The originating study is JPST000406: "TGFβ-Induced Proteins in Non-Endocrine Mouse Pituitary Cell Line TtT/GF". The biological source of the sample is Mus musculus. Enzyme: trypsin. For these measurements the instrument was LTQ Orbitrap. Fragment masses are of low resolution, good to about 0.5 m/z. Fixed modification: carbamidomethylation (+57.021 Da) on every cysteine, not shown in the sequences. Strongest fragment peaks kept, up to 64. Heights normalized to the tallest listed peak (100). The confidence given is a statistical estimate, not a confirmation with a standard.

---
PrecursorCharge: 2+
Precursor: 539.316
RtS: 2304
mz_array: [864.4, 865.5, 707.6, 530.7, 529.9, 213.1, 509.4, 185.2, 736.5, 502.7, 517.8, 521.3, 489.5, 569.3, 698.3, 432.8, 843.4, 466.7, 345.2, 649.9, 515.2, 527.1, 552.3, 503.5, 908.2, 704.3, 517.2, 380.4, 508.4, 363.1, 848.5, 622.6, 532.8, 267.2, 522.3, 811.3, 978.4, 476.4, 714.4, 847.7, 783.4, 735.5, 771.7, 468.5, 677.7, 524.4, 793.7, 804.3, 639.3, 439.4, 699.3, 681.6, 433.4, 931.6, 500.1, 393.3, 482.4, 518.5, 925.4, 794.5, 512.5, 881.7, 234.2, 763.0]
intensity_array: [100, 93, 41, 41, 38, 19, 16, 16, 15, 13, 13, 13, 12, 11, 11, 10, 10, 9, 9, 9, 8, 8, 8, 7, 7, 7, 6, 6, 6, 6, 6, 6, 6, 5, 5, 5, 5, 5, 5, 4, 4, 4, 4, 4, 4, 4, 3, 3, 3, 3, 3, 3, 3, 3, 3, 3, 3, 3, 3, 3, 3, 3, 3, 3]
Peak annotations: 267.2 [y2 +NK(+6.02)], 380.4 [y3 +L], 509.4 [y4 +E], 736.5 [y6 +NI], 865.5 [y7 +E], 213.1 [b2 +VL], 569.3 [b5 +ENI], 698.3 [b6 +E], 925.4 [b8 +LN], 848.5 [y7-NH3], 552.3 [b5-NH3], 185.2 [a2], 783.4 [a7], 530.7 [p-H2O 2+], 699.3 [b6 13C]
Leading candidate: VLENIELNK(+6.02), confident, 99%
PTMs: a heavy SILAC label on K9 | Explained intensity: 37% | Bonds covered: 6 of 8 | Protein match: Eukaryotic translation initiation factor 3 subunit L (Eif3l, Q8QZY1) | Residues: 293-301 | Protein's organism: Mus musculus | Observed mass: 1076.617 Da